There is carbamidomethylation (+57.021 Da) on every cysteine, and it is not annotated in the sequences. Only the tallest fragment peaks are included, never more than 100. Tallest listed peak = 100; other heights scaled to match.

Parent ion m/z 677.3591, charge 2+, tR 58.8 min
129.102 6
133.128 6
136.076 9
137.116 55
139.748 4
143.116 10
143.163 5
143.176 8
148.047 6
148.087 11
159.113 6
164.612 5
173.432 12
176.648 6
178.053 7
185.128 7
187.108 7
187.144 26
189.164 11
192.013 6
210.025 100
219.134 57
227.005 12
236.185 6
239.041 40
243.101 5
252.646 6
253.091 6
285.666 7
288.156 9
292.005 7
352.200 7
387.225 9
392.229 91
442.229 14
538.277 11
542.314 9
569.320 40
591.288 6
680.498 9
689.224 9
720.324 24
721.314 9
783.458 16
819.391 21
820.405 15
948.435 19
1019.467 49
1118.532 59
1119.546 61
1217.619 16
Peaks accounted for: 185.128 y1; 442.229 y3; 720.324 y5; 819.391 y6; 948.435 y7; 1019.467 y8; 1118.532 y9; 1217.619 y10; 236.185 b2; 136.076 immonium Y
Candidates, best first: {"K(+8.01)VVAEVYDQER(+10.01)": "confident"}
Mods: a heavy SILAC label on K1 and a heavy SILAC label on R11
Elemental formula: C46[13C]12H94N10[15N]6O20
Mass error: -1.4 ppm
Backbone bonds with an ion: 8 of 10
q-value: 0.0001
Protein: Poly(U)-binding-splicing factor PUF60 (PUF60, Q9UHX1)
Organism: Homo sapiens

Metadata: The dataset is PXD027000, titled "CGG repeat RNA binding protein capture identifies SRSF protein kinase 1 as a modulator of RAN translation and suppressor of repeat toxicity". Biological source: Homo sapiens. The sample: strain: HEK293T; material: cells; extract: FLAG pull-down of PP7-tagged RNA. Protease used: trypsin. The fragmentation method was HCD, and the measurements were made on Orbitrap Fusion.